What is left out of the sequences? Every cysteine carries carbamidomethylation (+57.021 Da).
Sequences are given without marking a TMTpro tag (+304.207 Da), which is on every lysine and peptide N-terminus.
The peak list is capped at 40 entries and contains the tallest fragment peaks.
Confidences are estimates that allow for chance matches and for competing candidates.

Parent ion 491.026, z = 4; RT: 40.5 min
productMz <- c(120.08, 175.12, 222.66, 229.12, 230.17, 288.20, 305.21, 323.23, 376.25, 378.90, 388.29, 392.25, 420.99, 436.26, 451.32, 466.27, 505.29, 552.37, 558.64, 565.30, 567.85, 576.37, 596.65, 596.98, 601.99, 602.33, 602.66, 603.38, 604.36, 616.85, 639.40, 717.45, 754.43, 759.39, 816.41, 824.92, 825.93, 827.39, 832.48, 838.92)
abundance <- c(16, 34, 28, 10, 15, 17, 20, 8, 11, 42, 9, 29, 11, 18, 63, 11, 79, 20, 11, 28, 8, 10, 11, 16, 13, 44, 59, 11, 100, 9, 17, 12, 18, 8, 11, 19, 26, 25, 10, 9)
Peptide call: MEFDEKELRR
Estimated confidence: confident, 99%
Also possible: none close
Modified residues: only the fixed ones; Explained intensity: 27%; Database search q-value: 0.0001; Stretches of unproven order: F3-D4, E5-E7, L8-R9
Explained peaks:
120.08  immonium F
175.12  y1
222.66  y3(2+)
305.21  cleaved tag
378.90  y6(3+)
436.26  b1
466.27  y8(3+)
565.30  b2
567.85  y6(2+)
616.85  y7-17(2+)
759.39  b7(2+)
827.39  b4
Likely interfering peptide: AEVLDSTK, 3+, precursor 490.96. Ions: y1 451.32, b2 505.29, y2 552.37, b3 604.36, y3 639.40, b4 717.45, y4 754.43, b5 832.48

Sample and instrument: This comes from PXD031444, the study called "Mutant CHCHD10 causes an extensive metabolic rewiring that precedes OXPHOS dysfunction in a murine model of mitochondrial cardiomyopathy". The biological source of the sample is Mus musculus. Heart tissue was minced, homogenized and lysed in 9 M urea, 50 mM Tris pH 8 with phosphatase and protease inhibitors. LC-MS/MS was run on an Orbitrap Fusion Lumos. Experimental condition: material: heart. Digest: trypsin. The instrument was Orbitrap Fusion Lumos, and the fragmentation method was HCD.